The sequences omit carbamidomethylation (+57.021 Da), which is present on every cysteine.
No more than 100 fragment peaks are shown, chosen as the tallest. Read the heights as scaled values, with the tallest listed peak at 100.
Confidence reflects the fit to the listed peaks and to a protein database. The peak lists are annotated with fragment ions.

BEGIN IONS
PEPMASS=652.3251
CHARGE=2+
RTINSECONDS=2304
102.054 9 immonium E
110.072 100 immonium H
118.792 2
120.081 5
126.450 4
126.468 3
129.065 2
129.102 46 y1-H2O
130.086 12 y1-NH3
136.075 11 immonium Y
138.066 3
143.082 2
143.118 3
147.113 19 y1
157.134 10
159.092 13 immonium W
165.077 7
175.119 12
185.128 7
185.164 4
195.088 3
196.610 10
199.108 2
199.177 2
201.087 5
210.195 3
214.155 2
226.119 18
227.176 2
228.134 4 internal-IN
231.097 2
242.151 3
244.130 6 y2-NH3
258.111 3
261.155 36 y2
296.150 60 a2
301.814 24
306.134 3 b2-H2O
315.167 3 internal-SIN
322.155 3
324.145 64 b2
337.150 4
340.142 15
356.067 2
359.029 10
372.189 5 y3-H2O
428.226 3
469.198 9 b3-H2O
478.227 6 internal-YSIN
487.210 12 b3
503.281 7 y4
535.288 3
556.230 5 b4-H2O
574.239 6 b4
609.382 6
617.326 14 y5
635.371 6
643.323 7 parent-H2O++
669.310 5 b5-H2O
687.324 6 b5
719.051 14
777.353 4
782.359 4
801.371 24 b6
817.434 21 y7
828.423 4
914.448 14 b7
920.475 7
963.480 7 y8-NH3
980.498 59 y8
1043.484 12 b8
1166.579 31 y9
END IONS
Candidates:
1) HWYSINLENK	firm
Chemical formula: C60H86N16O17 | Theoretical neutral mass: 1302.6357 Da | Mass error: -0.0 ppm | Share of listed intensity explained: 73% | Cleavages seen: 9 of 9 | From protein: FACT complex subunit POB3 (SMACR_02295, A0A8S8ZKF7) | Position in protein: 89-98 | Protein's organism: Sordaria macrospora

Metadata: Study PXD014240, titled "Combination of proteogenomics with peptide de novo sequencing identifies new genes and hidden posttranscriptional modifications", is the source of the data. Taxonomy: Sordaria macrospora. Conditions of this sample: strain: R19027 (wild type); genotype: wild type; genome: PRJNA391581; material: mycelium; time: 7 days; medium: BMM liquid medium; method: trypsin digestion, pH 8. The enzyme used for digestion was trypsin.